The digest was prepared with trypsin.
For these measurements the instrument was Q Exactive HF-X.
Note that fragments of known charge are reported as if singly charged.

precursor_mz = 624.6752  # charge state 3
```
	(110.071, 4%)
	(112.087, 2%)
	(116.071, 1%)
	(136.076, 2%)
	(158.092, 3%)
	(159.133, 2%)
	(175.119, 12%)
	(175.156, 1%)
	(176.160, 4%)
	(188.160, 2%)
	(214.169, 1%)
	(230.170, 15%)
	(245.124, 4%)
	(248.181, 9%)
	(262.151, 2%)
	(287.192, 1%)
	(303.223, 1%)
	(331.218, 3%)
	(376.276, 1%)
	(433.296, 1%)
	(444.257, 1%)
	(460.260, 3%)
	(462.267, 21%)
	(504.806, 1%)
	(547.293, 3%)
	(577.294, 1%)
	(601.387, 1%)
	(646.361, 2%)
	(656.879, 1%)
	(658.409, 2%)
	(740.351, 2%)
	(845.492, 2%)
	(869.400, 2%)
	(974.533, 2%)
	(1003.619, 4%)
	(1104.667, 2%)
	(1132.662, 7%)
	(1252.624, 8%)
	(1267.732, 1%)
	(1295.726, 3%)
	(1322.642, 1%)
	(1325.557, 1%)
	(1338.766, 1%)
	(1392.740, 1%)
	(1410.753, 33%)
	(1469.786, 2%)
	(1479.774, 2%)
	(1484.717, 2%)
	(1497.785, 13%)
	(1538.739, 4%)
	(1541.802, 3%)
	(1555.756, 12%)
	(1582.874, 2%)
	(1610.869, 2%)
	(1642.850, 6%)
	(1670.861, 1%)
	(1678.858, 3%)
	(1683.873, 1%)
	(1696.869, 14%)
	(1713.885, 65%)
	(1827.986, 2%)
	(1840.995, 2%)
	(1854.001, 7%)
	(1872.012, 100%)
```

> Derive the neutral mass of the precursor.
Take the m/z, subtract 1.00728, multiply what remains by 3, and you get 1871.004 Da.

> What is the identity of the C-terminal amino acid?
Arginine, i.e. R.

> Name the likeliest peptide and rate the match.
(tmt)-TESVK(tmt)EYDSISR
Match probability: 0.99

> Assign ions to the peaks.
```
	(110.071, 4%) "n/a"
	(112.087, 2%) "immonium R-NH3"
	(116.071, 1%) "n/a"
	(136.076, 2%) "immonium Y"
	(158.092, 3%) "y1-NH3"
	(159.133, 2%) "n/a"
	(175.119, 12%) "y1"
	(175.156, 1%) "n/a"
	(176.160, 4%) "n/a"
	(188.160, 2%) "n/a"
	(214.169, 1%) "n/a"
	(230.170, 15%) "cleaved tag"
	(245.124, 4%) "y2-NH3"
	(248.181, 9%) "n/a"
	(262.151, 2%) "y2"
	(287.192, 1%) "n/a"
	(303.223, 1%) "a1"
	(331.218, 3%) "b1"
	(376.276, 1%) "n/a"
	(433.296, 1%) "n/a"
	(444.257, 1%) "y4-H2O"
	(460.260, 3%) "b2"
	(462.267, 21%) "y4"
	(504.806, 1%) "n/a"
	(547.293, 3%) "b3"
	(577.294, 1%) "y5"
	(601.387, 1%) "n/a"
	(646.361, 2%) "b4"
	(656.879, 1%) "n/a"
	(658.409, 2%) "n/a"
	(740.351, 2%) "y6"
	(845.492, 2%) "n/a"
	(869.400, 2%) "y7"
	(974.533, 2%) "n/a"
	(1003.619, 4%) "b5"
	(1104.667, 2%) "a6"
	(1132.662, 7%) "b6"
	(1252.624, 8%) "n/a"
	(1267.732, 1%) "a7"
	(1295.726, 3%) "b7"
	(1322.642, 1%) "n/a"
	(1325.557, 1%) "n/a"
	(1338.766, 1%) "n/a"
	(1392.740, 1%) "b8-H2O"
	(1410.753, 33%) "b8"
	(1469.786, 2%) "a9"
	(1479.774, 2%) "b9-H2O"
	(1484.717, 2%) "n/a"
	(1497.785, 13%) "b9"
	(1538.739, 4%) "n/a"
	(1541.802, 3%) "y11"
	(1555.756, 12%) "n/a"
	(1582.874, 2%) "a10"
	(1610.869, 2%) "b10"
	(1642.850, 6%) "n/a"
	(1670.861, 1%) "n/a"
	(1678.858, 3%) "n/a"
	(1683.873, 1%) "n/a"
	(1696.869, 14%) "n/a"
	(1713.885, 65%) "n/a"
	(1827.986, 2%) "n/a"
	(1840.995, 2%) "n/a"
	(1854.001, 7%) "n/a"
	(1872.012, 100%) "precursor"
```

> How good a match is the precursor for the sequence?
Against the calculated m/z of 624.6753, the error is -0.2 ppm.